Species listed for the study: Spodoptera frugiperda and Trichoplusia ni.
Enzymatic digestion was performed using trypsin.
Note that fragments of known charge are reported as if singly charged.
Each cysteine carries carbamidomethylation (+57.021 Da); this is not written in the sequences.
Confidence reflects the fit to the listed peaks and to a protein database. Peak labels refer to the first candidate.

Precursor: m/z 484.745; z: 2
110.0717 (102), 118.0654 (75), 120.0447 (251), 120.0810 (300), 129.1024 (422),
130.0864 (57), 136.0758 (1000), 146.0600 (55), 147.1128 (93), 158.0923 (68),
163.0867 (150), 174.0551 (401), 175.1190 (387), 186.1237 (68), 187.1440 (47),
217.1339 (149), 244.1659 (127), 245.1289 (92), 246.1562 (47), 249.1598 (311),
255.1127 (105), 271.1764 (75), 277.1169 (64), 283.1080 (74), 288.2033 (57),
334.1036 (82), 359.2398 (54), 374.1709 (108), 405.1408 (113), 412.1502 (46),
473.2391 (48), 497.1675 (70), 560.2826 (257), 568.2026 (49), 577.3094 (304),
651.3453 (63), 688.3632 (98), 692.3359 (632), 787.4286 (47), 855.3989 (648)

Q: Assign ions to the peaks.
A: y1 +R 175.1190, y2 +I 288.2033, y3 +A 359.2398, y4 +W[Dioxidation] 577.3094, y5 +D 692.3359, y6 +Y 855.3989, y1-17 158.0923, y2-17 271.1764, y4-17 560.2826, b3-18 374.1709, a2 249.1598, int(DW[Dioxidation]) 334.1036, int(DW[Dioxidation]A) 405.1408, int(YDW[Dioxidation]) 497.1675, int(YDW[Dioxidation]A) 568.2026, imm(Y) 136.0758

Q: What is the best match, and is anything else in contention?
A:
  IYDW[Dioxidation]AIR [90%]